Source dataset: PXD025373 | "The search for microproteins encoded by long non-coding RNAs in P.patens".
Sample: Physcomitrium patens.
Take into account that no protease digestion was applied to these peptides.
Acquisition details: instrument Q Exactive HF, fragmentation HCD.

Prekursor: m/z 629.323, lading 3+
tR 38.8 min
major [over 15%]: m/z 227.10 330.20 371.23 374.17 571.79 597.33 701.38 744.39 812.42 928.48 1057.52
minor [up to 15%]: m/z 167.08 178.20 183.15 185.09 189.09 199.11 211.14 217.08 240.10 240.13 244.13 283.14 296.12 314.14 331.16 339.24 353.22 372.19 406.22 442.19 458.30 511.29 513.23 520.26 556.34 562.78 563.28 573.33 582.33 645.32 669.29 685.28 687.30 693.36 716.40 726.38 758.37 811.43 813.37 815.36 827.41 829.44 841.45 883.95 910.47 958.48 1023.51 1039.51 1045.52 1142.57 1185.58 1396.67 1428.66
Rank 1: KELPEFPSEQAGDKPIT
Confidence: very strong
Formula: C84H132N20O29 | Share of listed intensity explained: 87% | Backbone bonds with an ion: 12 of 16 | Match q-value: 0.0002 | Order not shown by the fragments: K1-L3, P4-E5, A11-G12
Ions assigned:
mz,ion
744.39,b6
701.38,y7
371.23,b3
1057.52,b9
597.33,b5
330.20,y3
571.79,y11²⁺
227.10,internal-PE
812.42,y8-NH3
374.17,internal-PEF
928.48,b8
406.22,y8-H2O²⁺
442.19,internal-PSEQ
829.44,y8
910.47,b8-H2O
217.08,internal-SE
211.14,internal-LP
1142.57,y11
1045.52,y10
458.30,y4
353.22,b3-H2O
1185.58,b10
726.38,b6-H2O
716.40,a6
563.28,y11-NH3²⁺
296.12,internal-PSE-H2O
314.14,internal-PSE
183.15,internal-LP-CO
185.09,internal-PS
372.19,internal-AGDK
687.30,internal-PEFPSE
958.48,y9
758.37,y14²⁺
240.13,b2-H2O
199.11,internal-PE-CO
244.13,internal-DK
520.26,b9-H2O²⁺
883.95,b16²⁺
189.09,internal-SE-CO
562.78,y11-H2O²⁺
1039.51,b9-H2O
811.43,y8-H2O
1428.66,b13
573.33,y5
167.08,internal-PS-H2O
513.23,internal-PSEQA
827.41,b15²⁺
339.24,internal-KPI
645.32,y12²⁺
841.45,b7